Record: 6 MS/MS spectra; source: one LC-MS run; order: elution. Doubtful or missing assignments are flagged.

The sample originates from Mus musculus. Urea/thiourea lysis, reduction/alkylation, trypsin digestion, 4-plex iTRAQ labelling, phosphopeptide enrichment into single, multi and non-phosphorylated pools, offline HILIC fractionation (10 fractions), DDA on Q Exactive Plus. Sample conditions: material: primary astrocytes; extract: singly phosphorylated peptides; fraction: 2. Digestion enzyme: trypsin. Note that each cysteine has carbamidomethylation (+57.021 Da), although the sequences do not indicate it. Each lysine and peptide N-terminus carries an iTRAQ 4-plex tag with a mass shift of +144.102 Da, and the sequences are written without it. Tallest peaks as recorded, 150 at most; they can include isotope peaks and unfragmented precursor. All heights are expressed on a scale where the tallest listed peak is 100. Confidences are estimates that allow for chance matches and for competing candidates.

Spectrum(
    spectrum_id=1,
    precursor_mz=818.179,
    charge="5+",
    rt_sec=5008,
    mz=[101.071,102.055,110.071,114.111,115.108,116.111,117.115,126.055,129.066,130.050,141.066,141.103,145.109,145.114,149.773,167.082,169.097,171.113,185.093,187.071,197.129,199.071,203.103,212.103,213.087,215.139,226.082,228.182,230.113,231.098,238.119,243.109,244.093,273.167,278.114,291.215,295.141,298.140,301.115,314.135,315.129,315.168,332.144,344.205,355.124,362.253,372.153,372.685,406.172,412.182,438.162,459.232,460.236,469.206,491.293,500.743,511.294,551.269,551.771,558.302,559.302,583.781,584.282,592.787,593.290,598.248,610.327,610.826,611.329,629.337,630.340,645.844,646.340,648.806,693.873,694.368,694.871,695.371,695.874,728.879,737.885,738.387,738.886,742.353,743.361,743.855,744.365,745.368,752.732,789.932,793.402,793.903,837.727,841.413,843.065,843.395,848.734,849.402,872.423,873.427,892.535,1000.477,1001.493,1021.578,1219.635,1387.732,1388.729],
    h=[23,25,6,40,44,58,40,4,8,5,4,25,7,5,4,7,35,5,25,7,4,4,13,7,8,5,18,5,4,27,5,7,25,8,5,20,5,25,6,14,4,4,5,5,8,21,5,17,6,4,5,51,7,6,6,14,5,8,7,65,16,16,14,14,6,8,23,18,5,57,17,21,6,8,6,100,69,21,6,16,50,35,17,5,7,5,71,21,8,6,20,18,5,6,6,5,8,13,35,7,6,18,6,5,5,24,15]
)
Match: QADVADQQTTELPAEN[Deamidated]GETENQSPAS[Phospho]EEEKEAK, probability 0.40; or QADVADQQTTELPAENGETENQSPAS[Phospho]EEEKEAK at M+1, probability 0.35; or QADVADQQTTELPAENGETEN[Deamidated]QSPAS[Phospho]EEEKEAK, probability 0.10; or anything else, probability 0.15
Species: Mus musculus
Peak assignments, assuming the first:
291.215 → y1
362.253 → y2
491.293 → y3
892.535 → y5
1021.578 → y6
511.294 → y6²⁺
743.361 → y10²⁺
273.167 → b1
344.205 → b2
459.232 → b3
558.302 → b4
629.337 → b5
744.365 → b6
872.423 → b7
1000.477 → b8
1219.635 → y8-H3PO4
610.327 → y8-H3PO4²⁺
645.844 → y9-H3PO4²⁺
1387.732 → y10-H3PO4
694.368 → y10-H3PO4²⁺
737.885 → y11-H3PO4²⁺
141.103 → int(PA-CO)
167.082 → int(SP-H2O)
169.097 → int(PA)
171.113 → int(VA)
185.093 → int(SP)
187.071 → int(AD)
203.103 → int(TT)
212.103 → int(QT-H2O)
213.087 → int(TE-H2O)
230.113 → int(QT)
231.098 → int(TE)
243.109 → int(NQ)
244.093 → int(DQ)
298.140 → int(PAE)
314.135 → int(TTE-H2O)
315.129 → int(ADQ)
332.144 → int(TTE)
372.153 → int(DQQ)
101.071 → Q immonium
102.055 → E immonium
145.109 → whole tag
114.111 → reporter ion
115.108 → reporter ion
116.111 → reporter ion
117.115 → reporter ion
460.236 → b3 M+1
559.302 → b4 M+1
610.826 → y8-H3PO4²⁺ M+1
611.329 → y8-H3PO4²⁺ M+2
630.340 → b5 M+1
646.340 → y9-H3PO4²⁺ M+1
694.871 → y10-H3PO4²⁺ M+1
695.371 → y10-H3PO4²⁺ M+2
695.874 → y10-H3PO4²⁺ M+3
738.387 → y11-H3PO4²⁺ M+1
738.886 → y11-H3PO4²⁺ M+2
745.368 → b6 M+1
873.427 → b7 M+1
1388.729 → y10-H3PO4 M+1

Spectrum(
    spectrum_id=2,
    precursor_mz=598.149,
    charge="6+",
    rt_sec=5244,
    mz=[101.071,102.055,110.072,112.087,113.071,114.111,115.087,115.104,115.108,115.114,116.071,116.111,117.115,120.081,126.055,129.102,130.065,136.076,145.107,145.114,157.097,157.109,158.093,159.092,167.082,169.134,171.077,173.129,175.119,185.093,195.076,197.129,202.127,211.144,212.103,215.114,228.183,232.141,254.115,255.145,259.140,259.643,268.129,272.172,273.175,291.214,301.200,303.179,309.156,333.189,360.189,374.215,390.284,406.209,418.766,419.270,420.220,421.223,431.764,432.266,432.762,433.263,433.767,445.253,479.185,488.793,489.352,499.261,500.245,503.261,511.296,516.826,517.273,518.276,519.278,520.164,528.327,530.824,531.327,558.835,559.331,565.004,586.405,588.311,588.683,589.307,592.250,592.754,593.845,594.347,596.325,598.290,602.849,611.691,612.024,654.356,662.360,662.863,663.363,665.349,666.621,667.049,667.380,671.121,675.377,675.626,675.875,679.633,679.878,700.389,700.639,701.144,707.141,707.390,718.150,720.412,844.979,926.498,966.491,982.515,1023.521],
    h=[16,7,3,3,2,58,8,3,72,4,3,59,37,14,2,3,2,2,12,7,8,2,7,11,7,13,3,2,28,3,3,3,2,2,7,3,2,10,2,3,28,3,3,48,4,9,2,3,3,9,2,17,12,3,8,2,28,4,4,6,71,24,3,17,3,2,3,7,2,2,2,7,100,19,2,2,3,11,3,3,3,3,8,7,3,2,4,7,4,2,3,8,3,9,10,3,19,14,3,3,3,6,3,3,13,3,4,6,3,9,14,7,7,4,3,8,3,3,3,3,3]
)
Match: SAAAFKPVGSTSVKS[Phospho]PSWQRPNQAAPSTGR at M+1, probability 0.40; or SAAAFKPVGSTS[Phospho]VKSPSWQRPNQAAPSTGR at M+1, probability 0.15; or SAAAFKPVGS[Phospho]TSVKSPSWQRPNQAAPSTGR at M+1, probability 0.15; or SAAAFKPVGST[Phospho]SVKSPSWQRPNQAAPSTGR at M+1, probability 0.10; or anything else, probability 0.20
Peak assignments, assuming the first:
175.119 → y1
333.189 → y3
420.220 → y4
517.273 → y5
259.140 → y5²⁺
588.311 → y6
232.141 → b1
303.179 → b2
374.215 → b3
445.253 → b4
432.762 → b6²⁺
530.824 → b8²⁺
602.849 → b10²⁺
588.683 → b14³⁺
157.109 → y1-H2O
158.093 → y1-NH3
215.114 → y2-NH3
499.261 → y5-H2O
500.245 → y5-NH3
593.845 → b10-H2O²⁺
129.102 → int(VG-CO)
157.097 → int(VG)
167.082 → int(PS-H2O)
169.134 → int(PV-CO)
185.093 → int(PS)
197.129 → int(PV)
212.103 → int(PN)
101.071 → Q immonium
112.087 → R-NH3 immonium
120.081 → F immonium
159.092 → W immonium
114.111 → reporter ion
115.104 → reporter ion
115.108 → reporter ion
115.114 → reporter ion
116.111 → reporter ion
117.115 → reporter ion
259.643 → y5²⁺ M+1
421.223 → y4 M+1
433.263 → b6²⁺ M+1
433.767 → b6²⁺ M+2
518.276 → y5 M+1
519.278 → y5 M+2
531.327 → b8²⁺ M+1
594.347 → b10-H2O²⁺ M+1

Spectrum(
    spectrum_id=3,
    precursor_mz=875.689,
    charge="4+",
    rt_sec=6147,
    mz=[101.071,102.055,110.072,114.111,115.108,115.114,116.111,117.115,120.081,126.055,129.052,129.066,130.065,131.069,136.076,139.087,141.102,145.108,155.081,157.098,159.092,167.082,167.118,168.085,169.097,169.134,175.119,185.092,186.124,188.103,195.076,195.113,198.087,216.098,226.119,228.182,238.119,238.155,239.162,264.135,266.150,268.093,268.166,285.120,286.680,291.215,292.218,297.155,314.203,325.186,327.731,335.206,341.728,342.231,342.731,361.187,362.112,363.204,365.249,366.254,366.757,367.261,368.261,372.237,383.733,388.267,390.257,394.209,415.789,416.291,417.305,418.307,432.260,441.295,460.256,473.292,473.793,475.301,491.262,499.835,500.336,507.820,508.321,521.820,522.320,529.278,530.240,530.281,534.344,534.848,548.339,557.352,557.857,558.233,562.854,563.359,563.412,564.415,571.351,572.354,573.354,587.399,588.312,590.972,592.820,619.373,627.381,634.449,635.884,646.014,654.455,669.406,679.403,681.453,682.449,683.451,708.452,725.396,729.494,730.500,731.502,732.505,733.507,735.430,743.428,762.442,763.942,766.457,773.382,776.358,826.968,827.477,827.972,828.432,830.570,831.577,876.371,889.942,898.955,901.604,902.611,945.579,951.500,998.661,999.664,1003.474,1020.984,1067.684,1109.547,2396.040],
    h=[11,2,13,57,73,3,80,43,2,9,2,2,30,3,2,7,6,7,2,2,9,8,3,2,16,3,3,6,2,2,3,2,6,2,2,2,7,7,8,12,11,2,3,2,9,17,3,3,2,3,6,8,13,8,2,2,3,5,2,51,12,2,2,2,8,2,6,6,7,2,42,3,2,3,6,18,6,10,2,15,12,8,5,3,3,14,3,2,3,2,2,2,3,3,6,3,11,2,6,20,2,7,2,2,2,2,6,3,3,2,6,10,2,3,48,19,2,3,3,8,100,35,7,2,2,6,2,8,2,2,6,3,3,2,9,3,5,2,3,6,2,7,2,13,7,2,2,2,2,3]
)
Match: KPPAPPS[Phospho]PVQSQS[Phospho]PSTNWS[Phospho]PAVPAKK, probability 0.80; or KPPAPPS[Phospho]PVQS[Phospho]QSPSTNWS[Phospho]PAVPAKK, probability 0.15
Species: Mus musculus
Peak assignments, assuming the first:
291.215 → y1
563.412 → y2
634.449 → y3
731.502 → y4
366.254 → y4²⁺
830.570 → y5
415.789 → y5²⁺
901.604 → y6
998.661 → y7
499.835 → y7²⁺
417.305 → b1
682.449 → b4
341.728 → b4²⁺
390.257 → b5²⁺
1067.684 → y8-H3PO4
534.344 → y8-H3PO4²⁺
627.381 → y9-H3PO4²⁺
826.968 → y13-H3PO4²⁺
945.579 → b7-H3PO4
473.292 → b7-H3PO4²⁺
521.820 → b8-H3PO4²⁺
571.351 → b9-H3PO4²⁺
654.455 → a4
141.102 → int(PA-CO)
157.098 → int(PS-CO)
167.082 → int(PS-H2O)
167.118 → int(PP-CO)
169.097 → int(PA)
185.092 → int(PS)
188.103 → int(QS-CO)
195.113 → int(PP)
198.087 → int(QS-H2O)
216.098 → int(QS)
266.150 → int(PPA)
268.166 → int(PAV)
325.186 → int(PVQ)
362.112 → int(PPS[Phospho])
363.204 → int(PPAP)
441.295 → int(PAK)
460.256 → int(PPAPP)
558.233 → int(PPS[Phospho]PV)
708.452 → int(PAVPAK)
101.071 → Q immonium
159.092 → W immonium
145.108 → whole tag
114.111 → reporter ion
115.108 → reporter ion
115.114 → reporter ion
116.111 → reporter ion
117.115 → reporter ion
168.085 → int(PS-H2O) M+1
292.218 → y1 M+1
342.231 → b4²⁺ M+1
342.731 → b4²⁺ M+2
366.757 → y4²⁺ M+1
367.261 → y4²⁺ M+2
416.291 → y5²⁺ M+1
418.307 → b1 M+1
473.793 → b7-H3PO4²⁺ M+1
500.336 → y7²⁺ M+1
522.320 → b8-H3PO4²⁺ M+1
534.848 → y8-H3PO4²⁺ M+1
564.415 → y2 M+1
683.451 → b4 M+1
732.505 → y4 M+1
733.507 → y4 M+2
827.477 → y13-H3PO4²⁺ M+1
827.972 → y13-H3PO4²⁺ M+2
831.577 → y5 M+1
902.611 → y6 M+1
999.664 → y7 M+1

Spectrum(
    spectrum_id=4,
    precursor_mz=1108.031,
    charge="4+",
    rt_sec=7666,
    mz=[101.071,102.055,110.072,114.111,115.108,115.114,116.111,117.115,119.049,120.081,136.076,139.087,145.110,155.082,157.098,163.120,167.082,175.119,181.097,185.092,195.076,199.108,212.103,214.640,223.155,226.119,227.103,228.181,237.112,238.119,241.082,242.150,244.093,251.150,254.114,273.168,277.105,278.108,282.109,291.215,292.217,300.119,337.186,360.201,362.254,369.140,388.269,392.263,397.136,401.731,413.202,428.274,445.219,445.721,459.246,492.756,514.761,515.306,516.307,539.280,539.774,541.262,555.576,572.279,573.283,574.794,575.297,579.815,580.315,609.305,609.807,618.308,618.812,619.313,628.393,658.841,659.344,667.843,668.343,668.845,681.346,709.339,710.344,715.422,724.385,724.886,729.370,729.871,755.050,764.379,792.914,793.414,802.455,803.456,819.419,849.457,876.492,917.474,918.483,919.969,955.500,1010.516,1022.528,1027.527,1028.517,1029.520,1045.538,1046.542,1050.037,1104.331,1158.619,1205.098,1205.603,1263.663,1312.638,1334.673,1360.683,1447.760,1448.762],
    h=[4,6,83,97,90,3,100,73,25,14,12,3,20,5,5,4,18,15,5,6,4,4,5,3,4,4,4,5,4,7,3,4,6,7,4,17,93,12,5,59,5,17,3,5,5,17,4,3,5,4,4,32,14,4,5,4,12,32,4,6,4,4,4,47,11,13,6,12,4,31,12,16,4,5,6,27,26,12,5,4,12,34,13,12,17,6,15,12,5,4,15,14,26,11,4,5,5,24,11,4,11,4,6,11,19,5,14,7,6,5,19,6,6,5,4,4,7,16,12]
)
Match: QSPDHPTLGASVLHITENGPTEVDYS[Phospho]PSDIQDSSLSHK at M+2, probability 0.65; or QSPDHPTLGASVLHITENGPTEVDY[Phospho]SPSDIQDSSLSHK at M+2, probability 0.10; or QSPDHPTLGASVLHITENGPT[Phospho]EVDYSPSDIQDSSLSHK at M+2, probability 0.10; or QSPDHPTLGASVLHIT[Phospho]ENGPTEVDYSPSDIQDSSLSHK at M+2, probability 0.05
Species: Mus musculus
Peak assignments, assuming the first:
291.215 → y1
428.274 → y2
214.640 → y2²⁺
515.306 → y3
628.393 → y4
715.422 → y5
802.455 → y6
401.731 → y6²⁺
917.474 → y7
459.246 → y7²⁺
1045.538 → y8
1158.619 → y9
579.815 → y9²⁺
1360.683 → y11
729.370 → y12²⁺
273.168 → b1
360.201 → b2
572.279 → b4
709.339 → b5
539.280 → b9²⁺
574.794 → b10²⁺
618.308 → b11²⁺
1334.673 → b12
667.843 → b12²⁺
1447.760 → b13
724.385 → b13²⁺
792.914 → b14²⁺
849.457 → b15²⁺
681.346 → b18³⁺
1050.037 → b19²⁺
1027.527 → y8-H2O
1028.517 → y8-NH3
514.761 → y8-NH3²⁺
445.219 → b7-H2O²⁺
609.305 → b11-H2O²⁺
658.841 → b12-H2O²⁺
955.500 → b17-H2O²⁺
1205.098 → b22-NH3²⁺
155.082 → int(GP)
157.098 → int(SP-CO)
167.082 → int(SP-H2O)
181.097 → int(PT-H2O)
185.092 → int(SP)
199.108 → int(PT)
223.155 → int(LH-CO)
242.150 → int(IQ)
244.093 → int(EN)
251.150 → int(LH)
282.109 → int(SPD-H2O)
300.119 → int(SPD)
413.202 → int(PSDI)
541.262 → int(PSDIQ)
101.071 → Q immonium
102.055 → E immonium
110.072 → H immonium
136.076 → Y immonium
145.110 → whole tag
114.111 → reporter ion
115.108 → reporter ion
115.114 → reporter ion
116.111 → reporter ion
117.115 → reporter ion
292.217 → y1 M+1
445.721 → b7-H2O²⁺ M+1
516.307 → y3 M+1
573.283 → b4 M+1
575.297 → b10²⁺ M+1
580.315 → y9²⁺ M+1
609.807 → b11-H2O²⁺ M+1
618.812 → b11²⁺ M+1
619.313 → b11²⁺ M+2
659.344 → b12-H2O²⁺ M+1
668.343 → b12²⁺ M+1
668.845 → b12²⁺ M+2
710.344 → b5 M+1
724.886 → b13²⁺ M+1
729.871 → y12²⁺ M+1
793.414 → b14²⁺ M+1
803.456 → y6 M+1
918.483 → y7 M+1
1029.520 → y8-NH3 M+1
1046.542 → y8 M+1
1205.603 → b22-NH3²⁺ M+1
1448.762 → b13 M+1

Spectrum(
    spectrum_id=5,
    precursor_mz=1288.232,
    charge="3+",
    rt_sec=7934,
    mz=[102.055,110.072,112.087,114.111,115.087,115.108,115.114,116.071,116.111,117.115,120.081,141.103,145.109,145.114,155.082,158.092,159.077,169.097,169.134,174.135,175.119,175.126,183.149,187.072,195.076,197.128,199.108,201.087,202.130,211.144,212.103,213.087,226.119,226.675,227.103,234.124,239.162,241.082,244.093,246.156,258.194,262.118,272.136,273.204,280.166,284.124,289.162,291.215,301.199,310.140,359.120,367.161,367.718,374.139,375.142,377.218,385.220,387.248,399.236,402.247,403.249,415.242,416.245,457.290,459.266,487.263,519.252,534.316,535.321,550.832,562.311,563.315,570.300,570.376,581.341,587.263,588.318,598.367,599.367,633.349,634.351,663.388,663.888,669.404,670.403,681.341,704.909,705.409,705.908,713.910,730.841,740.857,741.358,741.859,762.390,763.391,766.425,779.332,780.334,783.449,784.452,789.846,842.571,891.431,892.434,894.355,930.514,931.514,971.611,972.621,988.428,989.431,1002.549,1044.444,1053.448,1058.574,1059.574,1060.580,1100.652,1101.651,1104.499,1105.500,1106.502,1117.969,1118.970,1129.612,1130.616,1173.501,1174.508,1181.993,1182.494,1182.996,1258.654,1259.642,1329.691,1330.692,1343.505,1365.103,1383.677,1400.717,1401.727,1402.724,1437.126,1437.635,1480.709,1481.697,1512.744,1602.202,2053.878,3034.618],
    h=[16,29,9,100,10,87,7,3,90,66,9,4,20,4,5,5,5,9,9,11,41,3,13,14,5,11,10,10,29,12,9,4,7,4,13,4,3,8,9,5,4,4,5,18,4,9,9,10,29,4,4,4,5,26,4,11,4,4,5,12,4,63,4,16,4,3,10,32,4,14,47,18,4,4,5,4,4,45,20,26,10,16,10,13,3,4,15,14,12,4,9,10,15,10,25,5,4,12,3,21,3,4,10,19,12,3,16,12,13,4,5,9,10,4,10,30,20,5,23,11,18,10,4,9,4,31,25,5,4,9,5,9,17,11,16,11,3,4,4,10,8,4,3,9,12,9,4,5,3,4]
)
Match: GVNFAEEPMRS[Phospho]DSEN[Deamidated]GEEEEAAEAGAFNAPVINR at M+1, probability 0.50; or GVNFAEEPMRS[Phospho]DSENGEEEEAAEAGAFNAPVINR at M+2, probability 0.35; or anything else, probability 0.15
Species: Mus musculus
Peak assignments, assuming the first:
175.119 → y1
289.162 → y2
402.247 → y3
598.367 → y5
669.404 → y6
783.449 → y7
930.514 → y8
1058.574 → y10
1129.612 → y11
1258.654 → y12
1329.691 → y13
1400.717 → y14
202.130 → b1
301.199 → b2
415.242 → b3
562.311 → b4
633.349 → b5
762.390 → b6
891.431 → b7
779.332 → b12²⁺
158.092 → y1-NH3
272.136 → y2-NH3
385.220 → y3-NH3
581.341 → y5-NH3
766.425 → y7-NH3
1512.744 → y15-NH3
1437.126 → y27-H3PO4²⁺
1053.448 → b18-H3PO4²⁺
1117.969 → b19-H3PO4²⁺
174.135 → a1
273.204 → a2
387.248 → a3
534.316 → a4
141.103 → int(AP-CO)
159.077 → int(GE-CO)
169.097 → int(AP)
169.134 → int(PV-CO)
187.072 → int(GE)
197.128 → int(PV)
199.108 → int(EP-CO)
201.087 → int(AE)
227.103 → int(EP)
234.124 → int(NF-CO)
262.118 → int(NF)
102.055 → E immonium
112.087 → R-NH3 immonium
120.081 → F immonium
145.109 → whole tag
114.111 → reporter ion
115.108 → reporter ion
115.114 → reporter ion
116.111 → reporter ion
117.115 → reporter ion
403.249 → y3 M+1
416.245 → b3 M+1
535.321 → a4 M+1
563.315 → b4 M+1
599.367 → y5 M+1
634.351 → b5 M+1
670.403 → y6 M+1
763.391 → b6 M+1
784.452 → y7 M+1
892.434 → b7 M+1
931.514 → y8 M+1
1059.574 → y10 M+1
1060.580 → y10 M+2
1130.616 → y11 M+1
1330.692 → y13 M+1
1401.727 → y14 M+1
1402.724 → y14 M+2
1437.635 → y27-H3PO4²⁺ M+1

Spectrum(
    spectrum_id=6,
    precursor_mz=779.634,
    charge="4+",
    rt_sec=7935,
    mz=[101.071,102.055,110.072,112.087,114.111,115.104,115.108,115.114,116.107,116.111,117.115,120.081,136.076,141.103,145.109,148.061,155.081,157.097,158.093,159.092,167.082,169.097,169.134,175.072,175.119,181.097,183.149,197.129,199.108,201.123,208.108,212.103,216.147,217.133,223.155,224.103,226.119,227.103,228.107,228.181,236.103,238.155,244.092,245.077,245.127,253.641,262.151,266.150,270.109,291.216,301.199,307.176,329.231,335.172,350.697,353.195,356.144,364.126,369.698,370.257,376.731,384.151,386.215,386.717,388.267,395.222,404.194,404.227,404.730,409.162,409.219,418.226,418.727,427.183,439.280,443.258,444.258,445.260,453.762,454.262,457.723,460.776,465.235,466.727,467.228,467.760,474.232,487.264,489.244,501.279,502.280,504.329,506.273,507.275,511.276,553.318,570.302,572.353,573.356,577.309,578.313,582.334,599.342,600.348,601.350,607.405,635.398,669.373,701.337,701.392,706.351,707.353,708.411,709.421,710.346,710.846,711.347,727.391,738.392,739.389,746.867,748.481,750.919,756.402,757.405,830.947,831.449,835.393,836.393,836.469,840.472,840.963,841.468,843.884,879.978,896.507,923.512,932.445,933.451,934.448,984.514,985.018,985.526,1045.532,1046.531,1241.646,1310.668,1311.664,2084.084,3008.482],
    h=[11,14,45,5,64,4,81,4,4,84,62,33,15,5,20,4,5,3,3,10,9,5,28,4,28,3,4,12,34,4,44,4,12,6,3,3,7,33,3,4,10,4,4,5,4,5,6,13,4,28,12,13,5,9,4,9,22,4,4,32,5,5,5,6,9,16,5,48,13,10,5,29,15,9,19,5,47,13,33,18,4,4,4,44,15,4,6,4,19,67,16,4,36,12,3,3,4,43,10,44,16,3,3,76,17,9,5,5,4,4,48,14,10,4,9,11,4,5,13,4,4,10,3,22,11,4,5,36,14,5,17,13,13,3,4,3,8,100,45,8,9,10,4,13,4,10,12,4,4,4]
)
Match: ALN[Deamidated]GVS[Phospho]S[Phospho]PVSSNPKSPVLPEEAPFSR, probability 0.90
Species: Mus musculus
Order not shown by the fragments: S6-S15, P16-V17
Peak assignments:
175.119 → y1
262.151 → y2
409.219 → y3
506.273 → y4
253.641 → y4²⁺
577.309 → y5
706.351 → y6
835.393 → y7
932.445 → y8
466.727 → y8²⁺
1045.532 → y9
1241.646 → y11
216.147 → b1
329.231 → b2
444.258 → b3
501.279 → b4
600.348 → b5
158.093 → y1-NH3
245.127 → y2-NH3
489.244 → y4-NH3
457.723 → y8-H2O²⁺
1310.668 → y12-H2O
840.472 → y14-H2O²⁺
840.963 → y14-NH3²⁺
984.514 → y17-H2O²⁺
582.334 → b5-H2O
669.373 → b6-H3PO4
572.353 → a5
141.103 → int(AP-CO)
157.097 → int(GV)
169.097 → int(AP)
169.134 → int(PV-CO)
175.072 → int(SS)
197.129 → int(PV)
199.108 → int(PE-CO)
212.103 → int(NP)
227.103 → int(PE)
356.144 → int(PEE)
364.126 → int(S[Phospho]PV)
370.257 → int(PK)
427.183 → int(PEEA)
102.055 → E immonium
112.087 → R-NH3 immonium
120.081 → F immonium
145.109 → whole tag
114.111 → reporter ion
115.104 → reporter ion
115.108 → reporter ion
115.114 → reporter ion
116.107 → reporter ion
116.111 → reporter ion
117.115 → reporter ion
228.107 → int(PE) M+1
445.260 → b3 M+1
467.228 → y8²⁺ M+1
502.280 → b4 M+1
507.275 → y4 M+1
573.356 → a5 M+1
578.313 → y5 M+1
601.350 → b5 M+1
707.353 → y6 M+1
836.393 → y7 M+1
841.468 → y14-NH3²⁺ M+1
933.451 → y8 M+1
934.448 → y8 M+2
985.018 → y17-H2O²⁺ M+1
985.526 → y17-H2O²⁺ M+2
1046.531 → y9 M+1
1311.664 → y12-H2O M+1